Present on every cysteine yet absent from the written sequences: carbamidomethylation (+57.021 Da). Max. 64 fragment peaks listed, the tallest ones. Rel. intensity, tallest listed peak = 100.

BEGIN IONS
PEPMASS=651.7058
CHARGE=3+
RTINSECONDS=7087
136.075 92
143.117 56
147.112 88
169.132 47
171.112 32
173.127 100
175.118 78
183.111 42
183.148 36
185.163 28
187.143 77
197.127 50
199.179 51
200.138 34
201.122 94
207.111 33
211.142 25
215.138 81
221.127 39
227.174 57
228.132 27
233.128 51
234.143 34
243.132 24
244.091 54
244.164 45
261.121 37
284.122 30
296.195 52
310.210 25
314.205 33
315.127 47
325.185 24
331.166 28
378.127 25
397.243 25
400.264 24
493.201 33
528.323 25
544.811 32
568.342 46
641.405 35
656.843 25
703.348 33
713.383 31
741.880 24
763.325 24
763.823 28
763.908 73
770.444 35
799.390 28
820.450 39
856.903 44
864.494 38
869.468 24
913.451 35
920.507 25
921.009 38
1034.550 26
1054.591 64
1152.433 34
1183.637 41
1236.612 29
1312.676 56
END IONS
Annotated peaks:
147.112	y1
244.164	y2
400.264	y3
528.323	y4
641.405	y5
770.444	y6
1054.591	y9
656.843	y11^2
713.383	y12^2
763.908	y13^2
820.450	y14^2
920.507	y16^2
201.122	b2
314.205	b3
1183.637	b11
1312.676	b12
183.111	b2-H2O
296.195	b3-H2O
173.127	a2
921.009	y16^2+i
Putative peptide: ISLLTIEEGNLEIQRPK [99%]
PTMs: none | Formula: C86H149N23O28 | Precursor error: +0.7 ppm | Backbone bonds with an ion: 13 of 16 | Protein's organism: Sparus aurata | Order not shown by the fragments: G9-L11

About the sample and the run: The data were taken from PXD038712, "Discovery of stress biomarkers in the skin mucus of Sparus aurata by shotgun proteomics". The sample material stems from Sparus aurata. Sample details: material: skin mucus; treatment: hypoxia. Proteolytic enzyme: trypsin. Which instrument? Q Exactive.